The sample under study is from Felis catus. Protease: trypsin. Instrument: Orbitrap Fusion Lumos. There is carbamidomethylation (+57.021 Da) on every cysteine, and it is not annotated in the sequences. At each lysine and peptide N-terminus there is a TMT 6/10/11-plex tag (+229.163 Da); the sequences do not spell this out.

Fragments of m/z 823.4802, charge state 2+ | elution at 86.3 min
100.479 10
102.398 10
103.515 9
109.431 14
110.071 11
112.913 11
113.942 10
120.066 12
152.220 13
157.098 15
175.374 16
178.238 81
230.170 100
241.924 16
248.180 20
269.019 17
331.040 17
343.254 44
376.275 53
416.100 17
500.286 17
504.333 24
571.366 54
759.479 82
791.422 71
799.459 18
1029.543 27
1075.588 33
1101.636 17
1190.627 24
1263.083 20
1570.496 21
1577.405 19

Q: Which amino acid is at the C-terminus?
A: K = lysine.

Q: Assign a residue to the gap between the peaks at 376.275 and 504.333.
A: The difference is 128.058, which corresponds to glutamine (Q), residue mass 128.059.

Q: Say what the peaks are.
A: 376.275 y1; 504.333 y2; 1075.588 y8; 1190.627 y9; 343.254 b1; 571.366 b3; 799.459 b6; 1029.543 b8; 230.170 tag ion

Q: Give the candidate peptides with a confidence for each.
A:
1. LLDGGNTEIQK: 0.99

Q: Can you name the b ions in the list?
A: b1, b3, b6 and b8.